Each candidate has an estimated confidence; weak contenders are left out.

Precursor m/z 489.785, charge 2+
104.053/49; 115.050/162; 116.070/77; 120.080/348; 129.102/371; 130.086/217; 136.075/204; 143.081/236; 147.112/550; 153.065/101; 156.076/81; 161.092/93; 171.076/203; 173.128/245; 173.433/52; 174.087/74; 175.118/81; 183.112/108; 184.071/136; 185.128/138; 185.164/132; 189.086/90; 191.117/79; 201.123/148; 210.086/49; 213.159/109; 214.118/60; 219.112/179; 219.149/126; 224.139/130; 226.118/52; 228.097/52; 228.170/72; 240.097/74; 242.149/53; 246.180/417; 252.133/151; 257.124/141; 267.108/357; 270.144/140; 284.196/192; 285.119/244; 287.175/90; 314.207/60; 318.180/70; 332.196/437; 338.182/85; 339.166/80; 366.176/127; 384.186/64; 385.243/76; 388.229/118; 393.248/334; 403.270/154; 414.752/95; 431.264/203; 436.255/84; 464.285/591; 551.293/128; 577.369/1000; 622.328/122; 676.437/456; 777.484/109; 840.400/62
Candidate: GGSTVIAFVK
ID confidence: near certain, 99%
Chemical formula: C45H75N11O13
Calculated monoisotopic mass: 977.5546 Da
Explained intensity: 69%
Cleavages seen: 8 of 9
Precursor neutral mass: 977.555 Da
Residues whose order the peaks leave open: none
Marked peaks: 147.11 is y1 +K | 246.18 is y2 +V | 393.25 is y3 +F | 464.29 is y4 +A | 577.37 is y5 +I | 676.44 is y6 +V | 777.48 is y7 +T | 115.05 is b2 +GG | 129.10 is y1-H2O | 130.09 is y1-NH3 | 228.17 is y2-H2O | 184.07 is b3-H2O | 285.12 is b4-H2O | 384.19 is b5-H2O | 174.09 is a3 | 161.09 is int. ST-CO | 171.08 is int. ST-H2O | 173.13 is int. TV-CO | 183.11 is int. TV-H2O | 185.13 is int. IA | 185.16 is int. VI-CO | 189.09 is int. ST | 191.12 is int. AF-CO | 201.12 is int. TV | 213.16 is int. VI | 219.11 is int. AF | 284.20 is int. VIA | 314.21 is int. TVI | 318.18 is int. AFV | 332.20 is int. IAF | 385.24 is int. TVIA | 431.26 is int. VIAF | 120.08 is Imm-F

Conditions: The proteins underwent trypsin digestion. Instrument used: Orbitrap Fusion. Fragmentation used: HCD.